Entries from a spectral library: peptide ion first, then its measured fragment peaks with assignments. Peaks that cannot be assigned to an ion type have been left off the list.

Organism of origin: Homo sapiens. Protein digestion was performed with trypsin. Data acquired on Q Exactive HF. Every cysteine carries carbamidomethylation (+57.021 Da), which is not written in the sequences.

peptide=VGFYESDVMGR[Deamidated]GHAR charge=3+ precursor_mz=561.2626
BEGIN PEAKS
120.081 : 999 imm F
129.102 : 303 a2
136.076 : 382 imm Y
157.096 : 65 b2
158.092 : 59 y1-NH3
175.119 : 306 y1
246.155 : 59 y2
265.118 : 77 int(YE-CO)
283.144 : 128 int(FY-CO)
293.113 : 98 int(YE)
302.134 : 36 int(SDV)
304.165 : 64 b3
311.138 : 41 int(FY)
440.237 : 221 y4
637.309 : 90 y6-NH3
654.341 : 199 y6
768.354 : 69 y7-NH3
785.380 : 154 y7
884.446 : 38 y8
1086.508 : 46 y10
END PEAKS
Certainty: fairly confident